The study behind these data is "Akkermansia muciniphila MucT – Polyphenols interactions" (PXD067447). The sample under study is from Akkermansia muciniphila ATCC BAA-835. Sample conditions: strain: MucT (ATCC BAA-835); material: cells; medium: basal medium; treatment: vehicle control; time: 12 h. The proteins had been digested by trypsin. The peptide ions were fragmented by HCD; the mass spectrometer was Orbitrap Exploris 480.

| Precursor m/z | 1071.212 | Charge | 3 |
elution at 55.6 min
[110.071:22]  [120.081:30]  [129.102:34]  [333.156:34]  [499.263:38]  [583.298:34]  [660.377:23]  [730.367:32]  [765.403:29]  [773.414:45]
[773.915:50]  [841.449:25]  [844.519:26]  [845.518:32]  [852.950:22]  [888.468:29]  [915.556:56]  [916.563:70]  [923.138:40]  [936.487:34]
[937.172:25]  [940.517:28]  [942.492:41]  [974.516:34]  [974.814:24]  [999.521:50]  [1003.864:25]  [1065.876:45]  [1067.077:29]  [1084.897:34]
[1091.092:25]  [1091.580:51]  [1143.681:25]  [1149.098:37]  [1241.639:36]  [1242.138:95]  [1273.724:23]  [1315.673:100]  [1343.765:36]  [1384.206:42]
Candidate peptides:
#1 NAFLHFWDALPAALDSSLEEIEREGRPK - tentative, 60%
Annotated peaks: imm H = 110.07; imm F = 120.08; y1-H2O = 129.10; b3 = 333.16; b5 = 583.30; b6 = 730.37; y13^2 = 765.40; y20^2 = 1091.09; y22^2 = 1241.64; y22^2 isotope = 1242.14